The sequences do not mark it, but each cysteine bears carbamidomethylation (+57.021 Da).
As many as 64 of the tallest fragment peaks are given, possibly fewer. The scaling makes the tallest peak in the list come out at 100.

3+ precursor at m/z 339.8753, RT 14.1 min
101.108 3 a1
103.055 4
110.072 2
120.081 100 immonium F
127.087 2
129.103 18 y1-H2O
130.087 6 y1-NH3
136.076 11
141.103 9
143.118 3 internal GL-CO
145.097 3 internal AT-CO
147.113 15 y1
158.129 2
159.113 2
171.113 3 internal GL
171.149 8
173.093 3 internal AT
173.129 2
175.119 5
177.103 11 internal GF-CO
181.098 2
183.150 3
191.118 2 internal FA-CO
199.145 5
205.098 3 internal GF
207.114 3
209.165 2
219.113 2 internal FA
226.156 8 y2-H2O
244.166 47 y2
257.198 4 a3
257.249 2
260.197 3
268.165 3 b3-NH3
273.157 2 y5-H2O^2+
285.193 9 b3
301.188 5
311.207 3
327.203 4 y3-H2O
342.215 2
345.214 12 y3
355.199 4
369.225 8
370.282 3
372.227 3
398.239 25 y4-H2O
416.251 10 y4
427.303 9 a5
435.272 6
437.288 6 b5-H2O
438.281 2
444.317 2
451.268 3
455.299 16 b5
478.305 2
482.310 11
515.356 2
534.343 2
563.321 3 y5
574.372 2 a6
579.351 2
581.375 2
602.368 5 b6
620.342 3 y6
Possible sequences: {"KVGLGFATPK": 0.99}
Modifications: none
Calculated monoisotopic mass: 1016.6019 Da
Precursor mass error: +2.2 ppm
Cleavages seen: 7 of 9
Protein's organism: Plasmodium falciparum
Residues whose order the peaks leave open: K1-G3

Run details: Source species: Plasmodium falciparum 3D7. Conditions of this sample: strain: 3D7; material: gametocytes; extract: acid-extracted histones, in-gel digest. Protease used: trypsin. The experiment used Q Exactive Plus as its mass spectrometer.